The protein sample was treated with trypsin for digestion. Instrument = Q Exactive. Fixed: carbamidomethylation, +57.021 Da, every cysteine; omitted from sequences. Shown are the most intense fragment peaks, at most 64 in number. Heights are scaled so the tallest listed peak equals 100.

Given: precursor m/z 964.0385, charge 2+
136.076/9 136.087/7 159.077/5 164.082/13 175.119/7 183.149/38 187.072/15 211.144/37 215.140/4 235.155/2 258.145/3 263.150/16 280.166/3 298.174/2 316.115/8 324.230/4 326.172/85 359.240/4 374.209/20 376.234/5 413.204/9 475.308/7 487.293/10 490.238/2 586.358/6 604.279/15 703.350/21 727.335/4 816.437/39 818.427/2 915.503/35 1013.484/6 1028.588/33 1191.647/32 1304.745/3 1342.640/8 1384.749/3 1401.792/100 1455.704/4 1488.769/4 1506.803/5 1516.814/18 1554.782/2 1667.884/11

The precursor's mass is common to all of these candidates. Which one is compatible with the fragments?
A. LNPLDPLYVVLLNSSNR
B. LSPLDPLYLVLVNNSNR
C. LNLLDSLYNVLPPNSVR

Answer: B
The counts of b and y ions that match are 1 for A, 12 for B and 1 for C.

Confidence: confident
Fragment assignments:
Imm-Y	136.08
y1	175.12
int. PL-CO	183.15
int. PL	211.14
b3-H2O	280.17
b3	298.17
int. PLD	326.17
int. PLY	374.21
int. SPLD	413.20
int. PLYL	487.29
y4	490.24
int. PLYLV	586.36
y5	604.28
y6	703.35
y7	816.44
y8	915.50
y9	1028.59
y10	1191.65
y11	1304.75
y12-NH3	1384.75
y12	1401.79
y13	1516.81